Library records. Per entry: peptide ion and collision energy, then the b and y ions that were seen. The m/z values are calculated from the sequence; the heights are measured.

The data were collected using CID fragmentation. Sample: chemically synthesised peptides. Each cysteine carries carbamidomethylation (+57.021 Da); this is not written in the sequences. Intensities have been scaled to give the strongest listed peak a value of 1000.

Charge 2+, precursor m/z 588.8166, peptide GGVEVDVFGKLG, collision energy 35
1. Mz: 189.123 I: 110 label: y2
2. Mz: 214.119 I: 30 label: b3
3. Mz: 317.218 I: 80 label: y3
4. Mz: 343.161 I: 70 label: b4
5. Mz: 374.240 I: 270 label: y4
6. Mz: 442.230 I: 220 label: b5
7. Mz: 482.261 I: 20 label: y9^2
8. Mz: 494.759 I: 330 label: b10^2
9. Mz: 521.308 I: 400 label: y5
10. Mz: 531.795 I: 30 label: y10^2
11. Mz: 551.301 I: 970 label: b11^2
12. Mz: 557.257 I: 110 label: b6
13. Mz: 560.306 I: 40 label: y11^2
14. Mz: 620.377 I: 90 label: y6
15. Mz: 656.325 I: 360 label: b7
16. Mz: 735.404 I: 340 label: y7
17. Mz: 803.393 I: 300 label: b8
18. Mz: 834.472 I: 160 label: y8
19. Mz: 860.415 I: 140 label: b9
20. Mz: 963.515 I: 100 label: y9
21. Mz: 988.510 I: 1000 label: b10

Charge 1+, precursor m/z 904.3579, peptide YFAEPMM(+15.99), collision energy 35
1. Mz: 297.094 I: 70 label: y2
2. Mz: 382.176 I: 10 label: b3
3. Mz: 394.146 I: 1000 label: y3
4. Mz: 511.219 I: 40 label: b4
5. Mz: 523.189 I: 80 label: y4
6. Mz: 594.226 I: 70 label: y5
7. Mz: 608.271 I: 50 label: b5
8. Mz: 739.312 I: 380 label: b6

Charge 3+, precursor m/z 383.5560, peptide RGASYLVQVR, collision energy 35
1. Mz: 175.119 I: 50 label: y1
2. Mz: 201.627 I: 50 label: y3^2
3. Mz: 251.161 I: 320 label: y4^2
4. Mz: 268.135 I: 10 label: b5^2
5. Mz: 274.187 I: 420 label: y2
6. Mz: 307.703 I: 260 label: y5^2
7. Mz: 324.677 I: 640 label: b6^2
8. Mz: 372.199 I: 50 label: b4
9. Mz: 374.211 I: 1000 label: b7^2
10. Mz: 389.235 I: 20 label: y6^2
11. Mz: 402.246 I: 780 label: y3
12. Mz: 438.240 I: 110 label: b8^2
13. Mz: 487.775 I: 80 label: b9^2
14. Mz: 501.314 I: 780 label: y4
15. Mz: 535.262 I: 600 label: b5
16. Mz: 614.398 I: 60 label: y5
17. Mz: 648.346 I: 480 label: b6
18. Mz: 747.415 I: 40 label: b7

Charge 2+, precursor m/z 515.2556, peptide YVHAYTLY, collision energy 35
1. Mz: 182.081 I: 530 label: y1
2. Mz: 263.139 I: 20 label: b2
3. Mz: 295.165 I: 90 label: y2
4. Mz: 396.213 I: 40 label: y3
5. Mz: 400.198 I: 30 label: b3
6. Mz: 424.719 I: 120 label: b7^2
7. Mz: 471.235 I: 20 label: b4
8. Mz: 634.298 I: 80 label: b5
9. Mz: 735.346 I: 150 label: b6
10. Mz: 767.372 I: 70 label: y6
11. Mz: 848.430 I: 1000 label: b7

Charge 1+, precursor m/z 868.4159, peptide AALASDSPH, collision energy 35
1. Mz: 253.130 I: 270 label: y2
2. Mz: 256.166 I: 50 label: b3
3. Mz: 327.203 I: 200 label: b4
4. Mz: 340.162 I: 350 label: y3
5. Mz: 414.235 I: 220 label: b5
6. Mz: 455.188 I: 340 label: y4
7. Mz: 529.262 I: 100 label: b6
8. Mz: 542.221 I: 740 label: y5
9. Mz: 613.258 I: 1000 label: y6
10. Mz: 616.294 I: 780 label: b7
11. Mz: 713.346 I: 610 label: b8
12. Mz: 726.342 I: 770 label: y7
13. Mz: 797.379 I: 70 label: y8

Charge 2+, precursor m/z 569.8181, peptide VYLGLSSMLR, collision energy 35
1. Mz: 175.119 I: 50 label: y1
2. Mz: 263.139 I: 470 label: b2
3. Mz: 288.203 I: 70 label: y2
4. Mz: 376.223 I: 230 label: b3
5. Mz: 419.243 I: 100 label: y3
6. Mz: 433.245 I: 100 label: b4
7. Mz: 438.752 I: 130 label: y8^2
8. Mz: 506.276 I: 220 label: y4
9. Mz: 520.284 I: 50 label: y9^2
10. Mz: 546.329 I: 400 label: b5
11. Mz: 593.308 I: 620 label: y5
12. Mz: 633.361 I: 90 label: b6
13. Mz: 706.392 I: 150 label: y6
14. Mz: 720.393 I: 30 label: b7
15. Mz: 763.413 I: 740 label: y7
16. Mz: 851.433 I: 60 label: b8
17. Mz: 876.497 I: 1000 label: y8
18. Mz: 964.517 I: 70 label: b9
19. Mz: 1039.560 I: 30 label: y9

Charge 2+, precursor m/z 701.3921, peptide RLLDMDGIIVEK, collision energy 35
1. Mz: 270.192 I: 10 label: b2
2. Mz: 276.155 I: 190 label: y2
3. Mz: 375.224 I: 360 label: y3
4. Mz: 383.277 I: 60 label: b3
5. Mz: 401.200 I: 40 label: b7^2
6. Mz: 457.742 I: 100 label: b8^2
7. Mz: 488.308 I: 220 label: y4
8. Mz: 498.303 I: 960 label: b4
9. Mz: 514.284 I: 100 label: b9^2
10. Mz: 563.818 I: 30 label: b10^2
11. Mz: 566.800 I: 20 label: y10^2
12. Mz: 601.392 I: 30 label: y5
13. Mz: 623.342 I: 20 label: y11^2
14. Mz: 628.339 I: 20 label: b11^2
15. Mz: 629.344 I: 90 label: b5
16. Mz: 658.413 I: 830 label: y6
17. Mz: 744.371 I: 900 label: b6
18. Mz: 773.440 I: 40 label: y7
19. Mz: 801.392 I: 270 label: b7
20. Mz: 904.481 I: 650 label: y8
21. Mz: 914.476 I: 990 label: b8
22. Mz: 1019.508 I: 50 label: y9
23. Mz: 1027.560 I: 1000 label: b9
24. Mz: 1126.629 I: 760 label: b10
25. Mz: 1132.592 I: 20 label: y10
26. Mz: 1245.676 I: 50 label: y11
27. Mz: 1255.672 I: 460 label: b11